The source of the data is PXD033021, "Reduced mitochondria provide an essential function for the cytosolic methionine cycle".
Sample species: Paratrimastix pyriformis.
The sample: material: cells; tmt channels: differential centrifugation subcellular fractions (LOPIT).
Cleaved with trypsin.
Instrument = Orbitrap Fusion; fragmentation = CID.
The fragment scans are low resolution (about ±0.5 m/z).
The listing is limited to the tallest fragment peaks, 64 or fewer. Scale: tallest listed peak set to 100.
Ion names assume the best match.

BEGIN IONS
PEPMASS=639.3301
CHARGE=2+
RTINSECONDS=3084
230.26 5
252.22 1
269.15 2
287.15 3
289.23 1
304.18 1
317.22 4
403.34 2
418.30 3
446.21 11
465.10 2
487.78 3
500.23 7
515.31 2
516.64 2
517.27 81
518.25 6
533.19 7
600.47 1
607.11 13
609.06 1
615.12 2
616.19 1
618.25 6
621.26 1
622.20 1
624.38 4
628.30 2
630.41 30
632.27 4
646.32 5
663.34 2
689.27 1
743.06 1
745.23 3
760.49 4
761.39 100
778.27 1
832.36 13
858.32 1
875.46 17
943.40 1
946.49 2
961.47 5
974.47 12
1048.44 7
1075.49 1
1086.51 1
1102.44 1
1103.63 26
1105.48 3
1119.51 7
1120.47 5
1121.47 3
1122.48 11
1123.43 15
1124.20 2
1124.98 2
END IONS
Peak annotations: 761.39 [b5] | 517.27 [y4] | 630.41 [parent-H2O²⁺] | 1103.63 [b8] | 875.46 [b6] | 832.36 [y7] | 974.47 [b7] | 446.21 [b2] | 500.23 [y4-NH3] | 533.19 [b3] | 518.25 [y4 iso1] | 646.32 [b4] | 961.47 [y8] | 317.22 [b1] | 632.27 [y5] | 418.30 [a2] | 287.15 [y2-NH3] | 745.23 [y6] | 946.49 [a7] | 304.18 [y2]
Suggested sequence: [+229.1629]-SESLDNVQ[+0.9840]R, almost certain, 99%
Mods: a TMT 6/10/11-plex tag on the N-terminus and deamidation on Q8
Explained intensity: 73%
Source protein: 60S ribosomal protein L13 (PAPYR_9281, A0ABQ8UEC2)
Position in protein: 103-111
Observed mass: 1276.646 Da
Order taken from the database: none